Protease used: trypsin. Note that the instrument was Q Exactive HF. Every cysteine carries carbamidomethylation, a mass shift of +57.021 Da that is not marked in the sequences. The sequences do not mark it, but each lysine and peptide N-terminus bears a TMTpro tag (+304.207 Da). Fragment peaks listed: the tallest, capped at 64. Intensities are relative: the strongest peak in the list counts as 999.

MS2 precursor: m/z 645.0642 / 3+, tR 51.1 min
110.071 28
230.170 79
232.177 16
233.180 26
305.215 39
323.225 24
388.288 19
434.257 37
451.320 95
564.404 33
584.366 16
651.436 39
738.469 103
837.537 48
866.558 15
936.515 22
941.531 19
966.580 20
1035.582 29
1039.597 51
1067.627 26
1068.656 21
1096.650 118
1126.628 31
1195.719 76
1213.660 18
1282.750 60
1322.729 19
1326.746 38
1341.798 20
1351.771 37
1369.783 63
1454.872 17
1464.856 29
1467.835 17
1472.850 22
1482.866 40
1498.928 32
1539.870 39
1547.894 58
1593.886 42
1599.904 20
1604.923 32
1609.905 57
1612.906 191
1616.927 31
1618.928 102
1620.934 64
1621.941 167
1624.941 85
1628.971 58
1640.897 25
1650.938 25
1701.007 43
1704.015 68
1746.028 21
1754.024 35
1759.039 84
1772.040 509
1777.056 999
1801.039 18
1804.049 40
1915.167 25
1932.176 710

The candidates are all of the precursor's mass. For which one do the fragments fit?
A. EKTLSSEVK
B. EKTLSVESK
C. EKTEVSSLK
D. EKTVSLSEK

Candidate C: EKTEVSSLK. b and y ions matched in the spectrum: 7 for A, 7 for B, 14 for C and 6 for D.

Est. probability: 99%
Explained peaks:
1096.650	b4
738.469	y4
451.320	y1
1195.719	b5
1369.783	b7
1282.750	b6
837.537	y5
1482.866	b8
305.215	cleaved tag
651.436	y3
1351.771	b7-H2O
434.257	b1
564.404	y2
1464.856	b8-H2O
1067.627	y7
1068.656	a4
966.580	y6
1454.872	a8
866.558	b2